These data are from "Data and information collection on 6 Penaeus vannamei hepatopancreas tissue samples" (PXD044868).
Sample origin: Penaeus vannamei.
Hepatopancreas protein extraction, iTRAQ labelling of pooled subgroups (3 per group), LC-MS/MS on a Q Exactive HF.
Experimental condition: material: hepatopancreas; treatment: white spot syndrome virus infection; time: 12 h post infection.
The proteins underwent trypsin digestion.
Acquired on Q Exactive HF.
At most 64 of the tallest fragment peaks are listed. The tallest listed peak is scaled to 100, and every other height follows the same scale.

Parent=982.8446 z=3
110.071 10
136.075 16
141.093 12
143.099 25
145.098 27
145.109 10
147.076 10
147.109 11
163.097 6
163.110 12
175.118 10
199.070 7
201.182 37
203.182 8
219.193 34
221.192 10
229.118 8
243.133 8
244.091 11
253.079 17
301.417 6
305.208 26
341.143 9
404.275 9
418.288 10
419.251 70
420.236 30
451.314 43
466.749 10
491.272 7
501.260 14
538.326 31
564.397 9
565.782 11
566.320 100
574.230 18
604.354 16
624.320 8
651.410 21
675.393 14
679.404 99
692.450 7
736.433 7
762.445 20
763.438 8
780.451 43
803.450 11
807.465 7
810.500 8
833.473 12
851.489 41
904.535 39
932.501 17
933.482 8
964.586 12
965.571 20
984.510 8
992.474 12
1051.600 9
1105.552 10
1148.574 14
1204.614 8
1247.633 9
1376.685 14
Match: [iTRAQ8plex]-N[Deamidated]ALAQESEVELYNEFPDQIK[iTRAQ8plex] (firm)
Modifications: an iTRAQ 8-plex tag on the N-terminus, deamidation on N1 and an iTRAQ 8-plex tag on K20
Precursor mass error: +0.0 ppm
Matched intensity: 24%
Backbone bonds with an ion: 14 of 19
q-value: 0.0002
Neutral mass: 2945.512 Da
Stretches of unproven order: S7-E8, L11-E14, P16-D17
Interpreted peaks:
mz,ion
451.31,y1
904.54,y5
420.24,b1
305.21,cleaved tag
932.50,b6
136.08,Imm-Y
604.35,b3
1148.57,b8
675.39,b4
1376.69,b10
803.45,b5
1247.63,b9
341.14,internal-PDQ
1051.60,y6
564.40,y2
692.45,y3
491.27,b2